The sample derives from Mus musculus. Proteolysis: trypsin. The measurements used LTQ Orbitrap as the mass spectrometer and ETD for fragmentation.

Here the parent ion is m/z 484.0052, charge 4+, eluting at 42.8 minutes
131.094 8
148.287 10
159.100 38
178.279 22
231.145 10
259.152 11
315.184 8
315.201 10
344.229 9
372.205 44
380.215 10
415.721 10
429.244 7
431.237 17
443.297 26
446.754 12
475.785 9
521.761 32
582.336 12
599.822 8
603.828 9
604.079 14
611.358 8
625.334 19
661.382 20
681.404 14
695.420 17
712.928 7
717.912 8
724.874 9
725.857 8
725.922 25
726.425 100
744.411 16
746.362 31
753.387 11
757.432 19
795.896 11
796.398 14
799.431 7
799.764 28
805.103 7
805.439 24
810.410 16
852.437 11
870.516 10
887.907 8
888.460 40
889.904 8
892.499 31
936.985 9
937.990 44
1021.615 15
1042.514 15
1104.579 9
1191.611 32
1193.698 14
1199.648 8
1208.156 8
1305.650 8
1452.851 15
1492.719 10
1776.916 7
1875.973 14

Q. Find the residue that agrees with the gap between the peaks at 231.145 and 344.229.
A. Subtraction gives 113.084, which matches the residue mass of leucine or isoleucine (L/I) (113.084).

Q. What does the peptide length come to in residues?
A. Its length is 17 residues.

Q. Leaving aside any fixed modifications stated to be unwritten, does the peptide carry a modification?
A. No modifications to list.

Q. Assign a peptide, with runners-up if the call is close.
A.
- NVIVHTNPDPSNTVNRR: very strong

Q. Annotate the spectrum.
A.
mz,ion
159.100,z1
315.201,z2
429.244,z3
315.184,z5^2+
372.205,z6^2+
415.721,z7^2+
1042.514,z9
521.761,z9^2+
746.362,z13^2+
795.896,z14^2+
852.437,z15^2+
231.145,c2
344.229,c3
443.297,c4
681.404,c6
892.499,c8
446.754,c8^2+
1104.579,c10
1191.611,c11
1305.650,c12
753.387,c14^2+
810.410,c15^2+
888.460,c16^2+
744.411,z6+H
1492.719,z13+H
796.398,z14^2+ 13C

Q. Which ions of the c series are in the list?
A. c2, c3, c4, c6, c8, c10, c11, c12, c14, c15 and c16.